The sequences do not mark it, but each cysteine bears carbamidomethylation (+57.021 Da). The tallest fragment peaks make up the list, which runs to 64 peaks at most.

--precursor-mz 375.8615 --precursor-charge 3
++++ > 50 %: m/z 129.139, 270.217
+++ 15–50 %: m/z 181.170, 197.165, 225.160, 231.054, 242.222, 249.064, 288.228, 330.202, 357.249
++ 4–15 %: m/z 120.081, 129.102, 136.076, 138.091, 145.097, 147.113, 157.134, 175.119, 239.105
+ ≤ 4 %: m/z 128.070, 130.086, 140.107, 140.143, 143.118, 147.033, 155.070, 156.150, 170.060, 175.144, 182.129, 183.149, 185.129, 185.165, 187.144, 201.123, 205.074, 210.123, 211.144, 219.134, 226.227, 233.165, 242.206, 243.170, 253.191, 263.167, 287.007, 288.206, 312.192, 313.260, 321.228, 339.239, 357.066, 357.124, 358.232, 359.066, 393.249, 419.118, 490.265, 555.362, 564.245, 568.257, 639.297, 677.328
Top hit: LPTHLMEER
Est. probability: 40%
Precursor neutral mass: 1124.563 Da
Peak assignments:
175.119 → y1
183.149 → a2
211.144 → b2
312.192 → b3
564.245 → y4
677.328 → y5

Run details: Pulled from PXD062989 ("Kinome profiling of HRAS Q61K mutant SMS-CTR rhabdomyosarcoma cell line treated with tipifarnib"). The sample originates from Homo sapiens. Experimental condition: strain: SMS-CTR; material: rhabdomyosarcoma cell line; genotype: HRAS Q61K mutant; extract: multiplexed kinase inhibitor bead enrichment. The digestion used trypsin. For these measurements the instrument was Q Exactive HF and fragmentation was done by HCD.